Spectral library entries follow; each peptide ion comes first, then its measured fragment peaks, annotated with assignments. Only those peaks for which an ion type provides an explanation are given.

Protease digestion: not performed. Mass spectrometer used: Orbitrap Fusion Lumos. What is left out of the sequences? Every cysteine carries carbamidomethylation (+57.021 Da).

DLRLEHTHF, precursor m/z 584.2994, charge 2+
110.071[10.7] <Imm-H>
120.081[1.3] <Imm-F>
201.123[1.6] <a2>
285.134[1.9] <y2-H2O>
303.144[13.8] <y2>
385.218[1.1] <b3>
404.191[3.6] <y3>
541.250[1.3] <y4>
627.344[5.2] <b5>
736.407[2.9] <a6>
764.403[13.4] <b6>
783.377[1.3] <y6>
837.455[5.1] <a7>
847.440[15.1] <b7-H2O>
865.451[22.1] <b7>
974.513[18.2] <a8>
984.498[7.6] <b8-H2O>
1002.507[19.8] <b8>
1034.549[5.0] <y8-H2O>
1052.560[21.9] <y8>
1167.588[100.0] <precursor>
Conf.: 0.99